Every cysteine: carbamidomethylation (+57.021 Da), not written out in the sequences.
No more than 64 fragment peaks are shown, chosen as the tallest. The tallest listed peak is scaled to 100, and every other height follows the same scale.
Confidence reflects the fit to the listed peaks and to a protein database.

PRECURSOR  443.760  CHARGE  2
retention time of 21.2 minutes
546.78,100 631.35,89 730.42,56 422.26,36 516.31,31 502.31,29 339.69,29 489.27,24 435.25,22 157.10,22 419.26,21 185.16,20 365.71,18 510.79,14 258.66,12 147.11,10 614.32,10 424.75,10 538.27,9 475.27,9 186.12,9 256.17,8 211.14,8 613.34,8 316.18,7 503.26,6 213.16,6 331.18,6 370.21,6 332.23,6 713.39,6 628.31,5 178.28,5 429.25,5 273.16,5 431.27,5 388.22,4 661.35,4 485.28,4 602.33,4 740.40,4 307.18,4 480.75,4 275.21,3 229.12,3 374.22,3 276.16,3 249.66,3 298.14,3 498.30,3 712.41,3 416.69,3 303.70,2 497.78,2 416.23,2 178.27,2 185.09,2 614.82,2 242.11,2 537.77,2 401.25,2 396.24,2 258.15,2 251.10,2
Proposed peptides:
* [Carbamyl]-LVEARQK | fair, 75%
Fragment matches: y1 147.11 | b1 157.10 | int VE 229.12 | b2 256.17 | y2-NH3 258.15 | y5-H2O++ 307.18 | y5++ 316.18 | y6++ 365.71 | y3 431.27 | parent-NH3++ 435.25 | y4-NH3 485.28 | y4 502.31 | y5-H2O 613.34 | y5-NH3 614.32 | y5 631.35 | y6-H2O 712.41 | y6-NH3 713.39 | y6 730.42 | b6 740.40

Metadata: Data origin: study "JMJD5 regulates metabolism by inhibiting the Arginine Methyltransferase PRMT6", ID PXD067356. Species listed for the study: Homo sapiens and Mus musculus. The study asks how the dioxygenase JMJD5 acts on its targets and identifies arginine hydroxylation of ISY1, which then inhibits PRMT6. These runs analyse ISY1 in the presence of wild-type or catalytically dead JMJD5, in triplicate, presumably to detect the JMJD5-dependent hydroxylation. The sample: genotype: JMJD5 wild type. Digested with trypsin. Mass spectrometer Orbitrap Fusion Lumos, fragmentation HCD.